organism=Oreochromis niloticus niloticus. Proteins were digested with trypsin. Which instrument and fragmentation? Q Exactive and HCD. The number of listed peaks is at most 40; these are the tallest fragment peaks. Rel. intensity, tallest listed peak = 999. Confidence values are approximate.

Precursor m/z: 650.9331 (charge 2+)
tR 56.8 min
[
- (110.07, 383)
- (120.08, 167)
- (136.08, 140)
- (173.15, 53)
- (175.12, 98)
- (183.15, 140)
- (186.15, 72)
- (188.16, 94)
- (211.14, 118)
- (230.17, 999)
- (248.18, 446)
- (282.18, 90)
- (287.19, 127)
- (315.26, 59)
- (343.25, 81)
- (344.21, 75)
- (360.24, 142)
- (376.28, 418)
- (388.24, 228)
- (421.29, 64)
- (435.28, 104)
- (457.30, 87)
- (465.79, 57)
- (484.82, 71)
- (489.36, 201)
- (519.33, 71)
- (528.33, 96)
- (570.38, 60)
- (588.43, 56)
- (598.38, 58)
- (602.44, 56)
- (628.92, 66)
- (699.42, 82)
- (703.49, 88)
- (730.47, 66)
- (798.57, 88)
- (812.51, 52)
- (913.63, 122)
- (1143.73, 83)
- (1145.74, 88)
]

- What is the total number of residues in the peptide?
  Its length is 8 residues.

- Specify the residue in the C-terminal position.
  K, lysine.

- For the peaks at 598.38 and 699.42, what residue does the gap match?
  Gap 101.04: threonine (T), residue mass 101.05.

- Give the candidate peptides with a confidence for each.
  (+229.16)-GTPITILK(+229.16) - 99%

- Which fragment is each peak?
  230.17 (whole tag) | 376.28 (y1) | 388.24 (b2) | 489.36 (y2) | 360.24 (a2) | 287.19 (b1) | 913.63 (y6) | 703.49 (y4) | 798.57 (y5-H2O) | 457.30 (a3) | 699.42 (b5) | 570.38 (a4) | 598.38 (b4) | 602.44 (y3) | 812.51 (b6)